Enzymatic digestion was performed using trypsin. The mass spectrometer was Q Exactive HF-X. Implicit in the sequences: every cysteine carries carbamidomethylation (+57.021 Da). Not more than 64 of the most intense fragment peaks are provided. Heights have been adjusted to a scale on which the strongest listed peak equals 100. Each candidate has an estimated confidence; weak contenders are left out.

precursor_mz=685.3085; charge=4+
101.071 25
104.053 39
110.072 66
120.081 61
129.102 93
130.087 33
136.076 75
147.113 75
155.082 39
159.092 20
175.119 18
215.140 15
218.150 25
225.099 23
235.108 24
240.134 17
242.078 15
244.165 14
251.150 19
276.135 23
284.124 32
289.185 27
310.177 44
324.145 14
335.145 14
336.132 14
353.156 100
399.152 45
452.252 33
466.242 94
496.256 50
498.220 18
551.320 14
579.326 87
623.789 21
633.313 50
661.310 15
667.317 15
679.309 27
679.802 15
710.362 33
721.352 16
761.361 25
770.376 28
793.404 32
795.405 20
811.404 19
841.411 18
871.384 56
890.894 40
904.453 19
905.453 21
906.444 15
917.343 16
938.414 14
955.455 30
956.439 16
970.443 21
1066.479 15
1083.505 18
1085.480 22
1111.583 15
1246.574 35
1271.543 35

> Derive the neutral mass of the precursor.
Using (m/z − 1.00728) × 4, the mass is 2737.205 Da.

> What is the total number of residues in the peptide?
22 residues in total.

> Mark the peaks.
  101.071 imm. Q
  104.053 imm. M
  110.072 imm. H
  120.081 imm. F
  129.102 y1-H2O
  130.087 y1-NH3
  136.076 imm. Y
  147.113 y1
  159.092 imm. W
  251.150 int(HI)
  276.135 int(FQ)
  310.177 y2
  324.145 int(HW)
  335.145 b3-H2O
  336.132 b3-NH3
  353.156 b3
  466.242 b4
  496.256 y3
  579.326 b5
  623.789 y9^2+
  633.313 y4
  679.309 y10-NH3^2+
  710.362 b6
  761.361 y11^2+
  770.376 y5
  793.404 b7-H2O
  811.404 b7
  841.411 y6
  890.894 y14^2+
  955.455 y7
  1066.479 y8-NH3
  1083.505 y8
  1085.480 b10-NH3
  1246.574 y9

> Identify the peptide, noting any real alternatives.
TNHIIMTM[Oxidation]GSDFQYQNAHHWYK
Estimated probability: 99%

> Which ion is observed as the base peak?
The ion observed at m/z 353.156 is b3. It represents the first 3 residues (TNH), charge 1+.

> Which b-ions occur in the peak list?
b3, b4, b5, b6 and b7.

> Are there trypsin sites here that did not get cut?
No site was missed.

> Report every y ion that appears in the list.
y1, y2, y3, y4, y5, y6, y7, y8, y9, y11 and y14.